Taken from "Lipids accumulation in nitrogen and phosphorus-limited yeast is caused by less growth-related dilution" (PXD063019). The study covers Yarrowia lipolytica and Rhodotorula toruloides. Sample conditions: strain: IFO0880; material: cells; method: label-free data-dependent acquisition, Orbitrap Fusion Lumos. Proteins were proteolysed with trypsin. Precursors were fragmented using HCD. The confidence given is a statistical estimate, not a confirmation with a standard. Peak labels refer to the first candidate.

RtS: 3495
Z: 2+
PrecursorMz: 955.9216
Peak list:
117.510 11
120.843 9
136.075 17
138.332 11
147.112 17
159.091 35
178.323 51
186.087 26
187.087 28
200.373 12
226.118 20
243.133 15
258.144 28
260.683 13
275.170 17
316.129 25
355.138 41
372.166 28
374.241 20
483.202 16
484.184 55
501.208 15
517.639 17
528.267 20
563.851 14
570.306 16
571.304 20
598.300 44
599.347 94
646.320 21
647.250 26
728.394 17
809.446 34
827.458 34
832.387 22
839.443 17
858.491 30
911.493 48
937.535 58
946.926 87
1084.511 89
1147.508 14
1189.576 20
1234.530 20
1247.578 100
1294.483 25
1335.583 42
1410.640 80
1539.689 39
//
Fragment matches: 1247.58 y9, 599.35 y5, 1084.51 y8, 946.93 precursor-H2O^2, 1410.64 y10, 484.18 b4-NH3, 355.14 b3-NH3, 1539.69 y11, 159.09 imm. W, 372.17 b3, 258.14 y2-NH3, 186.09 b2, 647.25 b5-NH3, 316.13 internal WE, 1294.48 b9-H2O, 226.12 internal PQ, 374.24 y3, 147.11 y1, 136.08 imm. Y, 275.17 y2, 728.39 y6, 483.20 b4-H2O, 501.21 b4
Best hit: QGWEYYC[+125.0477]QEPQVQK (confident)
Observed mass: 1909.829 Da; Order not shown by the fragments: Q1-G2, C7-Q8, P10-Q11